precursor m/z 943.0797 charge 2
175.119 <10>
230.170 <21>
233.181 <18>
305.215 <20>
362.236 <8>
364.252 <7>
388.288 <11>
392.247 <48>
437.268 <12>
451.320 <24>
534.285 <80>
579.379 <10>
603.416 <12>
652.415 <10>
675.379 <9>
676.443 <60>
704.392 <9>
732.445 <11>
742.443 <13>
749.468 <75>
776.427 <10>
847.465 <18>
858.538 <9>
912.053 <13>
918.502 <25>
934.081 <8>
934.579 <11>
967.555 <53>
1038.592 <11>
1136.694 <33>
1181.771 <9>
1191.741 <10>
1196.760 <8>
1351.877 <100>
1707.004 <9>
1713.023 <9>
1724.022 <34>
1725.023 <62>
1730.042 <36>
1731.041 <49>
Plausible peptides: {"[TMTpro]-GGDGIK[TMTpro]PPPIIGR": 0.99}
Mods: a TMTpro tag on the N-terminus and a TMTpro tag on K6
Chemical formula: C73[13C]14H147N19[15N]4O22
Calculated monoisotopic mass: 1884.1442 Da
Precursor error: +0.3 ppm
Protein: Obg-like ATPase 1 (OLA1, Q9NTK5)
Location: 6-18
Protein's organism: Homo sapiens
Observed mass: 1884.145 Da
Stretches of unproven order: G2-D3, G4-I5, P8-G12
Labelled peaks:
mz,ion
1351.877,y10
534.285,b3
749.468,y7
676.443,y10^2+
1136.694,b6
305.215,intact tag
603.416,int GIK[TMTpro]
934.579,prec-H2O^2+ isotope
732.445,y7-NH3
652.415,y6
175.119,y1
704.392,b5
1181.771,y8
934.081,prec-H2O^2+
362.236,b1

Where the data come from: This sample is of Homo sapiens origin. Conditions of this sample: material: cells; health: childhood B cell precursor acute lymphoblastic leukemia; extract: soluble protein after heat treatment; fraction: 57. Proteins were subjected to digestion with trypsin. Instrument: Q Exactive HF, HCD.